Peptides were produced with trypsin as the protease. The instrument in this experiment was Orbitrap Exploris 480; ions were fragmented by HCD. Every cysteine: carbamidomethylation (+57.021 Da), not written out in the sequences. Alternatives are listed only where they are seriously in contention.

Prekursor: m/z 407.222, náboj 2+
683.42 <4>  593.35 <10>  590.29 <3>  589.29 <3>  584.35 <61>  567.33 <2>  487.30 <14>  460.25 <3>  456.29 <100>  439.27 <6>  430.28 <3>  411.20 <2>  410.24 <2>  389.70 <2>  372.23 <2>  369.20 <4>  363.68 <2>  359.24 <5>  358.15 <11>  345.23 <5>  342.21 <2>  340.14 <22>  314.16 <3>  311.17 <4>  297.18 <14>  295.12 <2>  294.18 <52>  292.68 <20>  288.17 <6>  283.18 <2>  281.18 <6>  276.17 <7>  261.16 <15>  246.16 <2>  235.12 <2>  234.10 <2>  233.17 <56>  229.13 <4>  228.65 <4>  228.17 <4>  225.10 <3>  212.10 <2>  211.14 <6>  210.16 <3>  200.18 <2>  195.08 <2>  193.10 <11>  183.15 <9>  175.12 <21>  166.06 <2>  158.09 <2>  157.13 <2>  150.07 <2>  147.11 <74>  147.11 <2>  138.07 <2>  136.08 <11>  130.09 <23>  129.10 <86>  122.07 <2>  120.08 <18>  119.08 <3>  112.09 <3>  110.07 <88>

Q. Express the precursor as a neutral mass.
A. 812.429 Da, which is the difference m/z − 1.00728 multiplied by 2.

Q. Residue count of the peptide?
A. A total of 7 residues.

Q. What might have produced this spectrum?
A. GYHPLAR (confidence 0.98)

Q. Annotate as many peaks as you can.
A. y1 (175.12), y2 (246.16), y3 (359.24), y4 (456.29), y4++ (228.65), y5 (593.35), y5++ (297.18), b3 (358.15), y1-NH3 (158.09), y2-NH3 (229.13), y3-NH3 (342.21), y4-NH3 (439.27), b3-H2O (340.14), a2 (193.10), Imm-H (110.07), Imm-R-NH3 (112.09), Imm-Y (136.08)

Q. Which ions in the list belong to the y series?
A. y1, y2, y3, y4 and y5.

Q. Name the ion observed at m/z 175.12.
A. The annotation at m/z 175.12 is y1, which stands for the last residue (R), charge 1+.

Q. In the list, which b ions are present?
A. b3.